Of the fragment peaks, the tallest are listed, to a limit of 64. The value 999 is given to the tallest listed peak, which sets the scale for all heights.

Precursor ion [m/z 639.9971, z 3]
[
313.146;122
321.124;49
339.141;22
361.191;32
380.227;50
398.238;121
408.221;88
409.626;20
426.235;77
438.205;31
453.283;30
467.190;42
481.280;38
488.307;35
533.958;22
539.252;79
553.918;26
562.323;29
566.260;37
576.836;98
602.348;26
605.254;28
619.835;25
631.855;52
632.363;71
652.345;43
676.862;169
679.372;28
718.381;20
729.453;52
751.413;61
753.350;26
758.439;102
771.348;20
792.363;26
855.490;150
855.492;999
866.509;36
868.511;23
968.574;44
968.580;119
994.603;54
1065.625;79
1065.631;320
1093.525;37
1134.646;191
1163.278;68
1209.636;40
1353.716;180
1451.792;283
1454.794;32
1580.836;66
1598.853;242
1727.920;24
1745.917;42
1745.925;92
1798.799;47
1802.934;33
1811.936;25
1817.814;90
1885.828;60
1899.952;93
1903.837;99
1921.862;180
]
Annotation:
| m/z | ion |
|---|---|
| 488.307 | y4 |
| 729.453 | y6 |
| 866.509 | y7 |
| 994.603 | y8 |
| 562.323 | y9 2+ |
| 619.835 | y10 2+ |
| 676.862 | y11 2+ |
| 1451.792 | y12 |
| 1598.853 | y13 |
| 1745.925 | y14 |
| 1802.934 | y15 |
| 467.190 | b4 |
| 566.260 | b5 |
| 1580.836 | y13-H2O |
| 1727.920 | y14-H2O |
| 771.348 | b13-H2O 2+ |
Best hit: DGFFVNDEKHQLEVIK
Certainty: 0.99
Mods: none | Elemental formula: C87H132N22O27 | Calculated monoisotopic mass: 1916.9632 Da | Share of listed intensity explained: 22% | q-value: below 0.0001 | Protein's organism: Flavobacterium johnsoniae | Precursor neutral mass: 1916.969 Da | Stretches of unproven order: Q11-L12, E13-K16
Probably co-isolated: AGSPLPGVNIVEK, charge 2, m/z 640.86; its peaks: b5 426.235, y5 602.348, b8 679.372, y7 758.439, y8 855.492, y9 968.574, y10 1065.631

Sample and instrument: Sample source (organism): Flavobacterium johnsoniae. Experimental condition: medium: CYE medium. Enzyme used for proteolysis: trypsin. Mass spectrometer: timsTOF Pro.